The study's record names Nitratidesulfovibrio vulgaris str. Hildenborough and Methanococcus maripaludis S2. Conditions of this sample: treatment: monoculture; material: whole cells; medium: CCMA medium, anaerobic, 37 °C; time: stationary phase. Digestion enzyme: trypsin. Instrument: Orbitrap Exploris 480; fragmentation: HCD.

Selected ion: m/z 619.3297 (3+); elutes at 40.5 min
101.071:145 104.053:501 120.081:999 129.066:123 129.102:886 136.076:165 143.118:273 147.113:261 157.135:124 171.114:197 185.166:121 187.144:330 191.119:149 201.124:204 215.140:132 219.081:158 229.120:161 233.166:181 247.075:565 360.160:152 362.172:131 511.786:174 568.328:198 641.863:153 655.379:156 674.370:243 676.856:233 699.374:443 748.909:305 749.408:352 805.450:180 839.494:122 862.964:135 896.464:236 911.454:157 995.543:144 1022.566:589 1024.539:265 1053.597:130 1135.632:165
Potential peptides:
#1 MDIVDFLGGGSKYNLVK	0.99
Modified residues: none
Calculated monoisotopic mass: 1854.9550 Da
Matched intensity: 69%
Species: Methanococcus maripaludis
Precursor neutral mass: 1854.967 Da
Residues whose order the peaks leave open: G8-V16
Fragment assignments: 120.081 -> immonium F | 129.102 -> y1-H2O | 1022.566 -> y10 | 247.075 -> b2 | 104.053 -> immonium M | 699.374 -> y13 2+ | 749.408 -> y14 2+ 13C | 748.909 -> y14 2+ | 143.118 -> internal-LG-CO | 147.113 -> y1 | 201.124 -> internal-DI-CO | 568.328 -> y11 2+ | 171.114 -> internal-LG | 805.450 -> y15 2+ | 511.786 -> y10 2+ | 136.076 -> immonium Y | 229.120 -> internal-DI | 219.081 -> a2 | 641.863 -> y12 2+ | 360.160 -> b3 | 862.964 -> y16 2+ | 362.172 -> internal-VDF